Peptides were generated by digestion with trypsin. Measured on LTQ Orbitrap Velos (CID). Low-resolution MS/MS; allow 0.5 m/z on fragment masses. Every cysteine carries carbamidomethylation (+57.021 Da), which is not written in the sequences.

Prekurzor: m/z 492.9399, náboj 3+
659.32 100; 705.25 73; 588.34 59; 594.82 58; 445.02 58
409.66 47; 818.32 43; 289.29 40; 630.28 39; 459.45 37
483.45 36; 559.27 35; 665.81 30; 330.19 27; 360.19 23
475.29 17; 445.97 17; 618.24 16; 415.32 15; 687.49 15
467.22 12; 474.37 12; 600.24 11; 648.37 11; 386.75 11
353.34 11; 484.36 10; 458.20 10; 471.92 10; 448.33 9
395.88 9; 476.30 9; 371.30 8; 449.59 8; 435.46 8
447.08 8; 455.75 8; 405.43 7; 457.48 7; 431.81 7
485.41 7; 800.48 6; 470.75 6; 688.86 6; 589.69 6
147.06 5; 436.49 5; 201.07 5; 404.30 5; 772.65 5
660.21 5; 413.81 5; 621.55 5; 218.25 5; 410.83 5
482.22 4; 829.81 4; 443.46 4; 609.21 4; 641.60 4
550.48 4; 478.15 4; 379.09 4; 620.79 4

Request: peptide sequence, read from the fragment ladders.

A neutral mass of 1475.798 Da follows from the precursor at m/z 492.9399 with charge 3+.

From the C-terminus, the y series, with water plus one proton (19.018) as its origin:
y1 147.06: +128.04 = K/Q
y2 218.25: +71.19 = A
y3 289.29: +71.04 = A
y4 360.19: +70.90 = A
y5 459.45: +99.26 = V
y6 588.34: +128.89 = E
y7 659.32: +70.98 = A
MH+ minus the last y ion: 817.49 = a stretch that the mass alone does not identify

Starting from a proton (1.007), the b series reads from the N-terminus:
b(n) 648.37: +647.36 = a stretch that the mass alone does not identify
b(n) 705.25: +56.88 = G
b(n) 818.32: +113.07 = L/I

Together the steps give {647.36}GLAEVAAA(K/Q), with each open stretch written as its mass. L stands for leucine or isoleucine, which have the same mass.

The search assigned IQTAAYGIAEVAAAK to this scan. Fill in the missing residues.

The gap of 647.36 is IQTAAY, calculated 647.328.
The whole peptide comes to 1475.798 Da, against 1475.798 measured.

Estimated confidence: almost certain
Matched peaks: y1 at 147.06; y2-NH3 at 201.07; y2 at 218.25; y3 at 289.29; y7²⁺ at 330.19; b7²⁺ at 353.34; y4 at 360.19; y8²⁺ at 386.75; b8²⁺ at 409.66; y9²⁺ at 415.32; b9²⁺ at 445.02; y5 at 459.45; b5-H2O at 467.22; b11²⁺ at 559.27; y6 at 588.34; b12²⁺ at 594.82; y13²⁺ at 618.24; b13²⁺ at 630.28; b6 at 648.37; y7 at 659.32; y7 13C at 660.21; b14²⁺ at 665.81; b7 at 705.25; b8 at 818.32